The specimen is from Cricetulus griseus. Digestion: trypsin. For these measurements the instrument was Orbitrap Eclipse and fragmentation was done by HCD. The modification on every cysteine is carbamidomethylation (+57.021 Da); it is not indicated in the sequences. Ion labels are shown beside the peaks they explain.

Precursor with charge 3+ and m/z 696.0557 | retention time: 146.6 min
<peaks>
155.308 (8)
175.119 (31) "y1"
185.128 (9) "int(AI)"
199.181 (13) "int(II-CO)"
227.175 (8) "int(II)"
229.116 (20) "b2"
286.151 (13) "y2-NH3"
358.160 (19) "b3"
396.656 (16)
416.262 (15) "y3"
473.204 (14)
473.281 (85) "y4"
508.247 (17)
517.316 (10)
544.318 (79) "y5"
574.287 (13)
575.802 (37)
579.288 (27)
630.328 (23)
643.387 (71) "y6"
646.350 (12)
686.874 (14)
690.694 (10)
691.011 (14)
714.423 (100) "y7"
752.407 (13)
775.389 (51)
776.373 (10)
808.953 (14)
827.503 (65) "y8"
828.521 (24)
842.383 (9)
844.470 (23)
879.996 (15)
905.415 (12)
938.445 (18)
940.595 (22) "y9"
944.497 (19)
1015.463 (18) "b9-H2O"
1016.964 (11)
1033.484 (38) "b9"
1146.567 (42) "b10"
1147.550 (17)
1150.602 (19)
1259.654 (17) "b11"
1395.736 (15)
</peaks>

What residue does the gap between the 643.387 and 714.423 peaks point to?
The gap comes to 71.036. The residue that fits is alanine (A), residue mass 71.037.

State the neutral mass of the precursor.
2085.145 Da [(m/z − 1.00728) × 3].

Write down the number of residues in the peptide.
19 amino acid residues.

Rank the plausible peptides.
{"LDELQEFSAIILAVAGLQR": "99%"}